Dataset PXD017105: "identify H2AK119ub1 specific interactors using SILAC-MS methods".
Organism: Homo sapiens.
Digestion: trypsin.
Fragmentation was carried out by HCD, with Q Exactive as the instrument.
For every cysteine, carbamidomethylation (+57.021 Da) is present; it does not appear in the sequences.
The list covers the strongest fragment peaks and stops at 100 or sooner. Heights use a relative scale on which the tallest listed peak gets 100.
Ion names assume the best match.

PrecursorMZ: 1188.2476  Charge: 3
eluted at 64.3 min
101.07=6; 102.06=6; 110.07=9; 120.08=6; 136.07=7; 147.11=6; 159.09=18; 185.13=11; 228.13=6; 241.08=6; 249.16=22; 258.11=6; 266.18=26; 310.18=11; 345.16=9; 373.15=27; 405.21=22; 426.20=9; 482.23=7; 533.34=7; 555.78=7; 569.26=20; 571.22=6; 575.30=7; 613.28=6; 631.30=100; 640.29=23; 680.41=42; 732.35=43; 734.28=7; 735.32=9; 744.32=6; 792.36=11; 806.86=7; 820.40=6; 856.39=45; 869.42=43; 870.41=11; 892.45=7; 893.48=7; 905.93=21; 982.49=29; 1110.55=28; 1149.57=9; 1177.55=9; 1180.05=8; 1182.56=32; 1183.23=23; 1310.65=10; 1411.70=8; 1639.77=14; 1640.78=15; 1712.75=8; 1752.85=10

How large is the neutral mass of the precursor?
Multiplying (m/z − 1.00728) by 3 gives a neutral mass of 3561.721 Da.

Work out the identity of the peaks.
101.07 imm Q
102.06 imm E
110.07 imm H
120.08 imm F
136.07 imm Y
185.13 y1
228.13 internal IN
249.16 b2-NH3
258.11 internal QE
266.18 b2
405.21 y3
426.20 y7-H2O++
533.34 b5
555.78 y9++
575.30 b10++
631.30 y5
680.41 b6
732.35 y6
735.32 b12++
820.40 y14++
856.39 b14++
869.42 y7
905.93 b15++
982.49 y8
1110.55 y9
1149.57 b10
1177.55 b20++
1182.56 precursor-NH3+++
1310.65 y11
1411.70 y12
1639.77 y14
1640.78 y28-NH3++
1752.85 y15

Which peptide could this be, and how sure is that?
{"VR[+10.0083]PLGFPDQECCIEVINNTTVQLHTPEGYR[+10.0083]": "99%"}

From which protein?
Kinesin-like protein KIF23 (KIF23, Q02241), residues 32 to 61.

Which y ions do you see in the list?
y1, y3, y5, y6, y7, y8, y9, y11, y12, y14 and y15.

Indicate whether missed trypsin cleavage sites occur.
No site was missed.